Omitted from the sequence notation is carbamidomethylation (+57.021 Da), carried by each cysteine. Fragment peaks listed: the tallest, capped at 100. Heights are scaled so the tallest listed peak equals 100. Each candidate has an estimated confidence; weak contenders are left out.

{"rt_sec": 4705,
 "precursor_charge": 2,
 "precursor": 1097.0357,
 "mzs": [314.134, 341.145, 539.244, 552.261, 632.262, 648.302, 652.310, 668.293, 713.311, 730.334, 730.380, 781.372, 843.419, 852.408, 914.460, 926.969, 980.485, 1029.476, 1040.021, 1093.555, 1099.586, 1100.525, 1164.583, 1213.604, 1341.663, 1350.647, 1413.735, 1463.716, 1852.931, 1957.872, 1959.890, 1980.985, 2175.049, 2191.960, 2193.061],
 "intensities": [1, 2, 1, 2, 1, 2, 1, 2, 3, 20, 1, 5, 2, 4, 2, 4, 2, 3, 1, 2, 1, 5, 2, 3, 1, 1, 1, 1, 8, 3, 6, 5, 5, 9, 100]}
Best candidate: DPQPTELAQLADALPNEQDK
Certainty: 99%
Modifications: none
Calculated monoisotopic mass: 2192.0597 Da
Intensity explained: 83%
Cleavages seen: 12 of 19
Observed mass: 2192.057 Da
Residues the ladder does not order: D1-P2, P4-T5, P15-K20
Fragment matches: 2193.061 prec; 730.334 y6; 1852.931 y17; 781.372 b7; 1980.985 y18; 1100.525 y10; 852.408 b8; 926.969 y17++; 1029.476 y9; 713.311 y6-NH3; 1213.604 y11; 843.419 y7; 668.293 b6; 1093.555 b10; 914.460 y8; 1164.583 b11; 341.145 b3; 1341.663 y12; 539.244 b5; 1350.647 b13; 1463.716 b14

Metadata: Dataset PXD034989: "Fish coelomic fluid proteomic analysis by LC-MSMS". Protein cleavage by trypsin. The spectra were recorded on timsTOF Pro.